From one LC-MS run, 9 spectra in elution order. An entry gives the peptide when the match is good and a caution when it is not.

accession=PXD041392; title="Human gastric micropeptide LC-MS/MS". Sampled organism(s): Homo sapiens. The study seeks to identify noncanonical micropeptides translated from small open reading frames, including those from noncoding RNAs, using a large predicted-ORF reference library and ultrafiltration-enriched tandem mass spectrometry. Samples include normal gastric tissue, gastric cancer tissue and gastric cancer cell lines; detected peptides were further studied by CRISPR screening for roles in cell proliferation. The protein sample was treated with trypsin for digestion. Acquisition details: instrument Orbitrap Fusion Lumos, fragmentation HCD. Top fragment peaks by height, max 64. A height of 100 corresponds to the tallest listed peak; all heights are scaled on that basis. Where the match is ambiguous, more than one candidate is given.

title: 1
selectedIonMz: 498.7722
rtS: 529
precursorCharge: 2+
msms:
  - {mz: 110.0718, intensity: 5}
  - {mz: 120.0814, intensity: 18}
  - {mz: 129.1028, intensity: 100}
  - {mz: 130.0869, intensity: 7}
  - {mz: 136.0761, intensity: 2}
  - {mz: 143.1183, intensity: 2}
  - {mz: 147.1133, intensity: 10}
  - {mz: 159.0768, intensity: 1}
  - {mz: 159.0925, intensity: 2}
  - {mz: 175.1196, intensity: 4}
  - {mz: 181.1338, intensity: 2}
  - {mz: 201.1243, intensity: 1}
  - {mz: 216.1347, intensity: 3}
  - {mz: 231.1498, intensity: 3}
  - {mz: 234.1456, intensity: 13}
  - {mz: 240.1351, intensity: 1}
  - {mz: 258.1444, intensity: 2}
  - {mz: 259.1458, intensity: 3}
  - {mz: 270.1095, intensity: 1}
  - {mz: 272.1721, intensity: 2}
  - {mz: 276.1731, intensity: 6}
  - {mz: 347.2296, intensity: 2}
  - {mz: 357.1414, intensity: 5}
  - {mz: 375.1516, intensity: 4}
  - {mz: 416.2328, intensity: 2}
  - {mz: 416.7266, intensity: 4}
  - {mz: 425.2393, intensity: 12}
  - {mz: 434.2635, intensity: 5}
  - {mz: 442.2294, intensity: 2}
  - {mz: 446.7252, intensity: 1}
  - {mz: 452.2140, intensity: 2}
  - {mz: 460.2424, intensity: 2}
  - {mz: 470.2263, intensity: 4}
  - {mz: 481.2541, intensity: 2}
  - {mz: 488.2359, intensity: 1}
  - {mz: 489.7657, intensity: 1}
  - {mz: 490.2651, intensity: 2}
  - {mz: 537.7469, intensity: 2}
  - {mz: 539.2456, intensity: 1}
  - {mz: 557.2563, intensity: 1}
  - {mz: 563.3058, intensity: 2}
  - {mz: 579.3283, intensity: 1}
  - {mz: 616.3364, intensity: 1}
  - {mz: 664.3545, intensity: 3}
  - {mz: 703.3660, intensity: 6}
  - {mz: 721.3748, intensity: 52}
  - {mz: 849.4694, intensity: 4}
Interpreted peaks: 120.0814: immonium F | 129.1028: y(1)-H2O | 130.0869: y(1)-NH3 | 147.1133: y(1) | 159.0768: GT internal | 201.1243: SI internal | 216.1347: y(2)-H2O | 234.1456: y(2) | 259.1458: b(2)-NH3 | 276.1731: b(2) | 347.2296: y(3) | 375.1516: GTES internal | 416.2328: b(4)-H2O | 416.7266: y(8)-NH3 2+ | 425.2393: y(8) 2+ | 434.2635: y(4) | 489.7657: precursor-H2O 2+ | 490.2651: precursor-NH3 2+ | 563.3058: y(5) | 664.3545: y(6) | 703.3660: y(7)-H2O | 721.3748: y(7) | 849.4694: y(8)
Call: FKGTESISK, probability 99%
Calculated monoisotopic mass: 995.5288 Da; Bonds covered: 8 of 8

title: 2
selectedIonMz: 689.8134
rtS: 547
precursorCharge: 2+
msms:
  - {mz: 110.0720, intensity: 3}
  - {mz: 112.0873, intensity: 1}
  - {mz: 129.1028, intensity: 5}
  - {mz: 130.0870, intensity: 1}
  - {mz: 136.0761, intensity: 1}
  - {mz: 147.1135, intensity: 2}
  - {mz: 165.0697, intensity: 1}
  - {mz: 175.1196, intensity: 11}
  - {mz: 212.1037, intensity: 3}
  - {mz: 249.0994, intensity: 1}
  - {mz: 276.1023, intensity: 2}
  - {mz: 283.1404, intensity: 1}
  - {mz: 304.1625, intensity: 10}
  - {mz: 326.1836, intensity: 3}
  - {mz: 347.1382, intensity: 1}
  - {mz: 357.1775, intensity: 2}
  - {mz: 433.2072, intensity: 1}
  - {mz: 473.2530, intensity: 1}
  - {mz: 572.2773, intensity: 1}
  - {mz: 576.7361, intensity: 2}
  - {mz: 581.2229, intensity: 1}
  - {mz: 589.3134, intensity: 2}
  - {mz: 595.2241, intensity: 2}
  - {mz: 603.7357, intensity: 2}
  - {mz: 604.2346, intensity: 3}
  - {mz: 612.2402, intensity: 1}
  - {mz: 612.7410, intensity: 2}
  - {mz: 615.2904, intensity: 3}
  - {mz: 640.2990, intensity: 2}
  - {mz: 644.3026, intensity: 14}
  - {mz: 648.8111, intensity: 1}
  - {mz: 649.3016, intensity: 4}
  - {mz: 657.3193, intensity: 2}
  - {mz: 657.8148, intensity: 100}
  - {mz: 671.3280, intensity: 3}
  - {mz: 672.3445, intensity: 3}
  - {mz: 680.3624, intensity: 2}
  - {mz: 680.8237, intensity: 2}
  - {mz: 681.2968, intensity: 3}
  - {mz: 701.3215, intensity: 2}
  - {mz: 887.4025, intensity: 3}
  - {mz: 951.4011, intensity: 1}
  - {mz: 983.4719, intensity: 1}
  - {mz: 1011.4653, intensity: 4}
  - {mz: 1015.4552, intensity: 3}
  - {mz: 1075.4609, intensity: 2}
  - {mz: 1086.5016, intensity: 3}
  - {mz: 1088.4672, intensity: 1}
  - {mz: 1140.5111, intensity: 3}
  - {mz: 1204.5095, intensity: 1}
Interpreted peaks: 112.0873: immonium R-NH3 | 175.1196: y(1) | 212.1037: b(2)-CH4SO | 276.1023: b(2) | 283.1404: b(3)-CH4SO | 304.1625: y(2) | 347.1382: b(3) | 433.2072: y(3) | 572.2773: y(4)-NH3 | 589.3134: y(4) | 657.8148: precursor-CH4SO 2+ | 681.2968: precursor-NH3 2+ | 701.3215: y(5)-NH3 | 887.4025: y(6)-NH3 | 1011.4653: b(8)-CH4SO | 1015.4552: y(7)-NH3 | 1075.4609: b(8) | 1086.5016: y(8)-NH3 | 1140.5111: b(9)-CH4SO | 1204.5095: b(9)
Call: M(+15.99)QAQWEREER, probability 99%
Calculated monoisotopic mass: 1377.6095 Da; Bonds covered: 6 of 9

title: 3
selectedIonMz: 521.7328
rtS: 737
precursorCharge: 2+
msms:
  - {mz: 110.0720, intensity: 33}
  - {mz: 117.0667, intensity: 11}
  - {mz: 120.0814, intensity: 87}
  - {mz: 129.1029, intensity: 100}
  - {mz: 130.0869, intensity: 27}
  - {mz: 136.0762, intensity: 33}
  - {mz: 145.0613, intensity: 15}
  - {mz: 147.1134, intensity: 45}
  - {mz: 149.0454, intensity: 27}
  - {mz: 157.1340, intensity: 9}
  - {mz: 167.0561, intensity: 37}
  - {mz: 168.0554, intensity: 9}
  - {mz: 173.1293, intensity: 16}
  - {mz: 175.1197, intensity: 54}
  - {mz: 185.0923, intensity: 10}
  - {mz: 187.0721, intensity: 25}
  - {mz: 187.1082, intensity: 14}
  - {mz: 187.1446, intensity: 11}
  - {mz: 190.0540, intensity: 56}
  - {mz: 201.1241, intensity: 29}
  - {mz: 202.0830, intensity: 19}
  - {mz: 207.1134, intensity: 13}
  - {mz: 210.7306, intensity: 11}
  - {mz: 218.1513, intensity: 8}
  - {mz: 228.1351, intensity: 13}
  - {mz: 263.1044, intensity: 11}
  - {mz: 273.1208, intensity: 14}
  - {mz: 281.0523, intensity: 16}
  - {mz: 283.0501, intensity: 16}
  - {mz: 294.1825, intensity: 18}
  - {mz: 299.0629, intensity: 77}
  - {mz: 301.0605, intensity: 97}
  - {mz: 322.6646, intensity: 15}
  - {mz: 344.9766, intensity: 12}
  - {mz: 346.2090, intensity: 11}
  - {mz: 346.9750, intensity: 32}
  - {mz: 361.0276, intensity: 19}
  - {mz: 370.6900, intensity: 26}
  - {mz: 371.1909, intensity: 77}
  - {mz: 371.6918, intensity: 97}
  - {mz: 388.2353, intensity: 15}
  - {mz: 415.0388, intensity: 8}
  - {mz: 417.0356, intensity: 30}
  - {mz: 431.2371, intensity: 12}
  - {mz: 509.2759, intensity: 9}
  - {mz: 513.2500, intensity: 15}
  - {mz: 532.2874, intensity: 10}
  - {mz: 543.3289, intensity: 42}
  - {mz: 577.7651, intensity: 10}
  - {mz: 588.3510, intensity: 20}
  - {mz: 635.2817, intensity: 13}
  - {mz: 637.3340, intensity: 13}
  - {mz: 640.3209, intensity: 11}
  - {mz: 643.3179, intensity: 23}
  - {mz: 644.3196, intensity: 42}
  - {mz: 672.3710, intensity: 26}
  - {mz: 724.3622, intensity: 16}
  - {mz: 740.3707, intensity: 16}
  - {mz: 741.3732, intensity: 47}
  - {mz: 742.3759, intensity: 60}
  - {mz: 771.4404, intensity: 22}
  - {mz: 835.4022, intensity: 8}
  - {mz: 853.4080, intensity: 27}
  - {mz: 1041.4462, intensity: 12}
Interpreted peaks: 129.1029: y(1)-H2O | 130.0869: y(1)-NH3 | 136.0762: immonium Y | 147.1134: y(1) | 190.0540: b(1) | 201.1241: y(2)-NH3 | 218.1513: y(2) | 346.2090: y(4) | 509.2759: y(5) | 637.3340: y(7) | 724.3622: y(8) | 835.4022: y(9)-H2O | 853.4080: y(9)
Call: (+42.01)-M(+15.99)ESGAYGAAK, probability 99%
Calculated monoisotopic mass: 1041.4437 Da; Bonds covered: 7 of 9

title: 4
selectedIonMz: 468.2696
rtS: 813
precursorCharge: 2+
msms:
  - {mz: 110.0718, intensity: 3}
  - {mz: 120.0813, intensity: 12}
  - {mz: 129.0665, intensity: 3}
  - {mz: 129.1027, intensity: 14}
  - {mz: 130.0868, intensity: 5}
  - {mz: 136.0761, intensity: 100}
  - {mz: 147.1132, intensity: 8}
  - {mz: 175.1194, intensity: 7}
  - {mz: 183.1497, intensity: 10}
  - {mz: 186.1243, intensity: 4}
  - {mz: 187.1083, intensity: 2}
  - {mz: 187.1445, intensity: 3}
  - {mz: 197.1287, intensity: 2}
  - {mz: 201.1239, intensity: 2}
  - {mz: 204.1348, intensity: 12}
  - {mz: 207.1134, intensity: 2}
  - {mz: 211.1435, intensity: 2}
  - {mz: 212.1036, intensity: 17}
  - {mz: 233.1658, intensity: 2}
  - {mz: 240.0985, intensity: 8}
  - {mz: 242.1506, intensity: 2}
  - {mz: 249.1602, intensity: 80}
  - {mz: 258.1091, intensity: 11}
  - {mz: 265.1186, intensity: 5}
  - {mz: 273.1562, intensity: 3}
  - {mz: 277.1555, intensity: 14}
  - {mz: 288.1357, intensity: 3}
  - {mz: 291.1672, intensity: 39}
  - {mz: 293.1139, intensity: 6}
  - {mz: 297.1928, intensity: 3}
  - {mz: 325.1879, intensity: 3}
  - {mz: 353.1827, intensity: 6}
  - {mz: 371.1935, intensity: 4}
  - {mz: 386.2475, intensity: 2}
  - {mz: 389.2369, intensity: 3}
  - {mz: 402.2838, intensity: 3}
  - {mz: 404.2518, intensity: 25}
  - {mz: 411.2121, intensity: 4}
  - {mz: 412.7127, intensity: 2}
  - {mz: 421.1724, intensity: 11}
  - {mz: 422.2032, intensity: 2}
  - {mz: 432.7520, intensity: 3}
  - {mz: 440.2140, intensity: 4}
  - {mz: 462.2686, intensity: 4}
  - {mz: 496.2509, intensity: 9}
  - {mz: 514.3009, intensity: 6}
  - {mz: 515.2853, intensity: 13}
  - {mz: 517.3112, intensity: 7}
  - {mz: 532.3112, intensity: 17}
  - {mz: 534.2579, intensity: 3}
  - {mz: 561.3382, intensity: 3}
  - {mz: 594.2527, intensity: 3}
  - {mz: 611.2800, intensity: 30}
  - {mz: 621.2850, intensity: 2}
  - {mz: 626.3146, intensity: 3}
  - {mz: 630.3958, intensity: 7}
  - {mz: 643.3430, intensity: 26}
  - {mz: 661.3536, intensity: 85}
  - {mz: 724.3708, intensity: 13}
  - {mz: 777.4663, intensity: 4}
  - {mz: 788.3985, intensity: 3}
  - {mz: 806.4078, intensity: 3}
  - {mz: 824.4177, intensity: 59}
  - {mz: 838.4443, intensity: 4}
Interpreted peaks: none
Call: no confident match
A peptide near this m/z would explain some peaks: LYEQLSGK, charge 2, m/z 469.26; its peaks: 147.1132: y(1) | 204.1348: y(2) | 277.1555: b(2) | 291.1672: y(3) | 404.2518: y(4) | 532.3112: y(5) | 534.2579: b(4) | 661.3536: y(6) | 824.4177: y(7)

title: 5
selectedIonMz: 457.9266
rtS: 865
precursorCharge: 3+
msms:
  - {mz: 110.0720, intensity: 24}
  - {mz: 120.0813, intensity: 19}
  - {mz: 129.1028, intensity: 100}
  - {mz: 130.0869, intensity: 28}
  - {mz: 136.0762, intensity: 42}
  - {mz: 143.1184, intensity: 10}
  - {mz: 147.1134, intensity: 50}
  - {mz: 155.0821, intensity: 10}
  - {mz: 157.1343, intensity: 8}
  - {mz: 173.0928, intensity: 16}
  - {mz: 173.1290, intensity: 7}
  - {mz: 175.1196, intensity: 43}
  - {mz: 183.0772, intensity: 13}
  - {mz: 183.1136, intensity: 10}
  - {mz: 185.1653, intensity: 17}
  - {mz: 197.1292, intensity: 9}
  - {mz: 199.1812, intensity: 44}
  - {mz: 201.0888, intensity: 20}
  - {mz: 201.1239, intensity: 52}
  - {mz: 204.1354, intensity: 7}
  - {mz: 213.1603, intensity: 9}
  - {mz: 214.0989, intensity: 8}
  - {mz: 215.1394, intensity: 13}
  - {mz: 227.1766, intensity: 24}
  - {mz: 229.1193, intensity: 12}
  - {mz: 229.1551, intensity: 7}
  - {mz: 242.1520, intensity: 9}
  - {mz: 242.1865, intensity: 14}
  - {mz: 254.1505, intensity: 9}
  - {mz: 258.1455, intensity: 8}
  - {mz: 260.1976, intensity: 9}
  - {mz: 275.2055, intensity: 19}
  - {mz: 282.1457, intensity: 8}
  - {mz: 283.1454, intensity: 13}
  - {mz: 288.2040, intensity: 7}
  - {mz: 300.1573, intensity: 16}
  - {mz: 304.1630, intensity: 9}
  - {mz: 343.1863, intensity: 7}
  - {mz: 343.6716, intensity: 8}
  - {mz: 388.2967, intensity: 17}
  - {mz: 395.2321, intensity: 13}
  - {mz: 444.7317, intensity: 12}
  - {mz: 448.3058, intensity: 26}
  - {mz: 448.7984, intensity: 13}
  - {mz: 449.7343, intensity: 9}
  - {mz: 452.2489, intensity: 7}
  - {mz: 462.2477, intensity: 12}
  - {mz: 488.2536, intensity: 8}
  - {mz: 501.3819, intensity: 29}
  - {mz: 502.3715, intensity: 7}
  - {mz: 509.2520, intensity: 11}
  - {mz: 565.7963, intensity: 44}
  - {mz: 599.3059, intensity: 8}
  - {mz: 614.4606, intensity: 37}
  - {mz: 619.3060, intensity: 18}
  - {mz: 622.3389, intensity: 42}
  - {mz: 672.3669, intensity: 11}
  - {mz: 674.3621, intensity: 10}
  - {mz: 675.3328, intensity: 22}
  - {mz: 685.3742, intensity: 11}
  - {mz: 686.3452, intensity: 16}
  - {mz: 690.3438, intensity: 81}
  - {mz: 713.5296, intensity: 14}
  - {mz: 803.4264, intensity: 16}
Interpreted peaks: 175.1196: y(1) | 242.1865: b(2) | 288.2040: y(2) | 343.1863: y(5)-NH3 2+ | 444.7317: y(7) 2+ | 452.2489: precursor-NH3 3+ | 509.2520: y(8) 2+ | 565.7963: y(9) 2+ | 622.3389: y(10) 2+
Call: KLLEGEEERLR, probability 95%
Calculated monoisotopic mass: 1370.7518 Da; Bonds covered: 6 of 10

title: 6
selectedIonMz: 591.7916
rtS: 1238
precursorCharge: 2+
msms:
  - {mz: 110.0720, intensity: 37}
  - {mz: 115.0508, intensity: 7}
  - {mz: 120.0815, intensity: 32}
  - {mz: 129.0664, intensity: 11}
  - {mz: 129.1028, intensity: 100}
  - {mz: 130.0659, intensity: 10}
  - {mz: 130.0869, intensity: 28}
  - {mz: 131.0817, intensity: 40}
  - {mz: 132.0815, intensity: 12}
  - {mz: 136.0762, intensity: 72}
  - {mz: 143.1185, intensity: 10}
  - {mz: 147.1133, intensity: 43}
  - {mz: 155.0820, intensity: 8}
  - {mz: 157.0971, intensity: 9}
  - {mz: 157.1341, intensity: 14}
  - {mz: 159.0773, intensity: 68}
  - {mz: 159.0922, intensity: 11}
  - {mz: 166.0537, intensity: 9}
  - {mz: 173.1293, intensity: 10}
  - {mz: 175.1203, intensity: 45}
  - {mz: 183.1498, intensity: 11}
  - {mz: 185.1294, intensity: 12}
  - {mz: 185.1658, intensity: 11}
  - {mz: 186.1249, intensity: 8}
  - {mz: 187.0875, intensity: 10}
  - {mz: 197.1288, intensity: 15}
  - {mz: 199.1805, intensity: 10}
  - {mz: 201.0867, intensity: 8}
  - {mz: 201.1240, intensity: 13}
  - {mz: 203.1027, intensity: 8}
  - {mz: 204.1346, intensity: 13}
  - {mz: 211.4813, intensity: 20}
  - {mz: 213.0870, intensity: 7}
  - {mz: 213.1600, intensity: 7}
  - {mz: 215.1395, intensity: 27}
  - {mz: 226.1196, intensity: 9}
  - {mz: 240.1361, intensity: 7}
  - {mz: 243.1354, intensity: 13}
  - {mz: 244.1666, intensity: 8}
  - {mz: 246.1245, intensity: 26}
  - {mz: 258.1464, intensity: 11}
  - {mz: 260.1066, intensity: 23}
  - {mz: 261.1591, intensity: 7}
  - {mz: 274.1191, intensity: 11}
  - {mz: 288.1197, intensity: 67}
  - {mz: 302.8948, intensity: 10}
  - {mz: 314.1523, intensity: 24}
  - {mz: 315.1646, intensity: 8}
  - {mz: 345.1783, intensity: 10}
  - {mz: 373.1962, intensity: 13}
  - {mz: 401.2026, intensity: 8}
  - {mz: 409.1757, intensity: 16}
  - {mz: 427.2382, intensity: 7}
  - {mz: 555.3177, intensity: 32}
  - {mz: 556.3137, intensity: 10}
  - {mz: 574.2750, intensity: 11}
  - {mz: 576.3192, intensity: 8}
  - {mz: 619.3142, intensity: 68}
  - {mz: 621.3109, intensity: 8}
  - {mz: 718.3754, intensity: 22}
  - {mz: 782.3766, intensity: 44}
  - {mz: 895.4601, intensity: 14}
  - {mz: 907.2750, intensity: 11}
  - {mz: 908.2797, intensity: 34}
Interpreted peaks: 129.1028: y(1)-H2O | 130.0869: y(1)-NH3 | 131.0817: a(2) | 136.0762: immonium Y | 147.1133: y(1) | 159.0773: b(2) | 288.1197: b(3) | 345.1783: y(3)-CH4SO | 401.2026: b(4) | 409.1757: y(3) | 555.3177: y(5)-CH4SO | 619.3142: y(5) | 718.3754: y(6)-CH4SO | 782.3766: y(6) | 895.4601: y(7)
Call: SAEIYPIM(+15.99)DK, probability 99%
Calculated monoisotopic mass: 1181.5638 Da; Bonds covered: 6 of 9

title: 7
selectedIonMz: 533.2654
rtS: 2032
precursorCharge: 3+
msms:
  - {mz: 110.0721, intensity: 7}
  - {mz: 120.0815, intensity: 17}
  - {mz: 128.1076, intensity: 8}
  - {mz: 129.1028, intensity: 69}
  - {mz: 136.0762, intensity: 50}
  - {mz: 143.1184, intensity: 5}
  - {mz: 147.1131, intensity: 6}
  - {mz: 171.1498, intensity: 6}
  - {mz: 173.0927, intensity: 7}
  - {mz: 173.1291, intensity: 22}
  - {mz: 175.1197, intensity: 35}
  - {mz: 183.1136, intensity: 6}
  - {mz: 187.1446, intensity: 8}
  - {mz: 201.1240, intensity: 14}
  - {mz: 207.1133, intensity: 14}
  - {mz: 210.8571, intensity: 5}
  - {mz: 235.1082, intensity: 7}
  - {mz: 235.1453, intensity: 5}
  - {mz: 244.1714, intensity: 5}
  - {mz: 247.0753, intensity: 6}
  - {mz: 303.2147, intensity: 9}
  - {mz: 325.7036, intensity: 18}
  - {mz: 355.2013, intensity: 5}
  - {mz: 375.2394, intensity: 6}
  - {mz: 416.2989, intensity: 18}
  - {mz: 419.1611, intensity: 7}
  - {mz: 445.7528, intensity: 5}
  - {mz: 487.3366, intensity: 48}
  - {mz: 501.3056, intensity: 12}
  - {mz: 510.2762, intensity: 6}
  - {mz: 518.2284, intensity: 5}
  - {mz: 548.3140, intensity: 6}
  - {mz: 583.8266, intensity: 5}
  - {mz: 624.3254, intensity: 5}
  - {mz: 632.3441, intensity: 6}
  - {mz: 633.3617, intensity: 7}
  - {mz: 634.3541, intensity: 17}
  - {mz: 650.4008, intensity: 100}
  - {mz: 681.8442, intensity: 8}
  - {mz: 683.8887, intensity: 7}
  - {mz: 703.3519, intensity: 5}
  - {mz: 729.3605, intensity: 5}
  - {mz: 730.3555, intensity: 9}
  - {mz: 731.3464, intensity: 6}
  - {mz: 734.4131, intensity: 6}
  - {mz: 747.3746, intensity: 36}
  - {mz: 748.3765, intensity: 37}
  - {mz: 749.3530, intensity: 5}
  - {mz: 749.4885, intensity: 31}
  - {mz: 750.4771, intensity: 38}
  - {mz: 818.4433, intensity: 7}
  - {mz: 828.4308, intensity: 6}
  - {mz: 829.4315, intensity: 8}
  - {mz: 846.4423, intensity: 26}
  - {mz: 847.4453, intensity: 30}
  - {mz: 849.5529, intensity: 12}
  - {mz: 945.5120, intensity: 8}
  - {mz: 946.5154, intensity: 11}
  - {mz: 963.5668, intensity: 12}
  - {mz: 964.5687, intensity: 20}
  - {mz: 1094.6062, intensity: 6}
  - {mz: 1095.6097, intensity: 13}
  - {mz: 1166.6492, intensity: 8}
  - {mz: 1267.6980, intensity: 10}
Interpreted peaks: none
Call: unidentified

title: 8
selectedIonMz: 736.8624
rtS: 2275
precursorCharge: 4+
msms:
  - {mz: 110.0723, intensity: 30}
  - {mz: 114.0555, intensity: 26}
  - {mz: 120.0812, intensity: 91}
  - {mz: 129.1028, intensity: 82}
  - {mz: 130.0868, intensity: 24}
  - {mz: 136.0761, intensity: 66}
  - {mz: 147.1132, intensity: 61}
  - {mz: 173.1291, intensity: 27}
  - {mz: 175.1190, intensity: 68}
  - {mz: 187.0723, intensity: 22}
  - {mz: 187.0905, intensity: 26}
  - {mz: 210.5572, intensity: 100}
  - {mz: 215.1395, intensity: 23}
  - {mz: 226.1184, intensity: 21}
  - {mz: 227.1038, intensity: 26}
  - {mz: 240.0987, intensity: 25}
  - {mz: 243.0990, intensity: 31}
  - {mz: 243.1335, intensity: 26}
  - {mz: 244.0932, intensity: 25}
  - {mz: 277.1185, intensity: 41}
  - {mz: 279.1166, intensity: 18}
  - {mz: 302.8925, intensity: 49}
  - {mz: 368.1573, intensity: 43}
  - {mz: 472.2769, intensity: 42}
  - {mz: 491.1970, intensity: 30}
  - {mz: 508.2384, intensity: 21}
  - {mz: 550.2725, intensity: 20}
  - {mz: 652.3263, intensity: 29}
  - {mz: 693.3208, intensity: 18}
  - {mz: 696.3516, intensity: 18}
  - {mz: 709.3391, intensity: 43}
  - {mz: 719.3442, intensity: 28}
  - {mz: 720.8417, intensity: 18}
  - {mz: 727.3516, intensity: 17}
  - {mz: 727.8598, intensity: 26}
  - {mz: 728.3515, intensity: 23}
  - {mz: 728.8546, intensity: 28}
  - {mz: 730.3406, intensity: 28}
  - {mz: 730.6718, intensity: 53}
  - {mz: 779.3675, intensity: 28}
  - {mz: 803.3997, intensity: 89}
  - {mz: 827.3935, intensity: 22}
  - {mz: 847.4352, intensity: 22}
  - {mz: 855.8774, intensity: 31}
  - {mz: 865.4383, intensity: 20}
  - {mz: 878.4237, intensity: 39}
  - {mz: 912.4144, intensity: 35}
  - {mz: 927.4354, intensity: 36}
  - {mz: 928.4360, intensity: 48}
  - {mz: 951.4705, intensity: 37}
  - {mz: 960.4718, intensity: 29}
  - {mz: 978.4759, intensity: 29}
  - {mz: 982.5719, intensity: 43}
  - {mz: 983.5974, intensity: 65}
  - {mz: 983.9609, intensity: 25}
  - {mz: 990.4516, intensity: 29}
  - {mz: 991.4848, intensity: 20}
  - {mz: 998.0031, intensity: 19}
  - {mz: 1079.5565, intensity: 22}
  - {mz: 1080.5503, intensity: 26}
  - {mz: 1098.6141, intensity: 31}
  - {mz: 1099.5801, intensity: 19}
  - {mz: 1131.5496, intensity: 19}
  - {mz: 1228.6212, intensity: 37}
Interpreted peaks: none
Call: no confident match

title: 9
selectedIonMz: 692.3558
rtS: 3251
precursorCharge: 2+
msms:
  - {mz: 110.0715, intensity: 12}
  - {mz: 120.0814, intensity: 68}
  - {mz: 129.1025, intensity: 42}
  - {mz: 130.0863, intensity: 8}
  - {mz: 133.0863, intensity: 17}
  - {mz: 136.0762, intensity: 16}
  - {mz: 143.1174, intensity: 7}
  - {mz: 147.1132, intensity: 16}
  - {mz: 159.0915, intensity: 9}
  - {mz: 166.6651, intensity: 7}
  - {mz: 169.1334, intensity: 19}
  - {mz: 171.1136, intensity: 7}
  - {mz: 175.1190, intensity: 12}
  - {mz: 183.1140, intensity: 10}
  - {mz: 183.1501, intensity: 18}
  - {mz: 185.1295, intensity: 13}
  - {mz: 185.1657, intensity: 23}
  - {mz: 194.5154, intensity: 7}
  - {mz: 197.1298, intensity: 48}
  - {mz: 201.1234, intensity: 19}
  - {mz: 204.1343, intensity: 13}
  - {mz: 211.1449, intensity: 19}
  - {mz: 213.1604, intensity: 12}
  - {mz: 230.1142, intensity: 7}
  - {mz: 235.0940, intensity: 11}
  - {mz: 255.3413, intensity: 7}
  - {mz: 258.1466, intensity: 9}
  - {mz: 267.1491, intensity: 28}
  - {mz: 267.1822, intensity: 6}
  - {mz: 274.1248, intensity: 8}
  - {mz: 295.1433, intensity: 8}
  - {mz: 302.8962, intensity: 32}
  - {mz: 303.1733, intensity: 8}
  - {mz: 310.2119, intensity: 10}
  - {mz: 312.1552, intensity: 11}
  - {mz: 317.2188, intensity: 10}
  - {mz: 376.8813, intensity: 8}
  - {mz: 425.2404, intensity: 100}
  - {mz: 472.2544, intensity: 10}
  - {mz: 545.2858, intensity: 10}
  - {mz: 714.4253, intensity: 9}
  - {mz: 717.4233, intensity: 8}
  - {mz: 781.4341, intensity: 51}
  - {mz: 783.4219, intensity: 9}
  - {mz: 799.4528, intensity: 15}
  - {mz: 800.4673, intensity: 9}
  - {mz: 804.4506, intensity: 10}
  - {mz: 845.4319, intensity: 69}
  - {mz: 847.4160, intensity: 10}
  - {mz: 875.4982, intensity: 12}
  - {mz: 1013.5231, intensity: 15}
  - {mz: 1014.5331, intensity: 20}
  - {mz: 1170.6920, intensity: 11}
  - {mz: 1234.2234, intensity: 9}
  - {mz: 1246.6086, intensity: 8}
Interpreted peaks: none
Call: no reliable match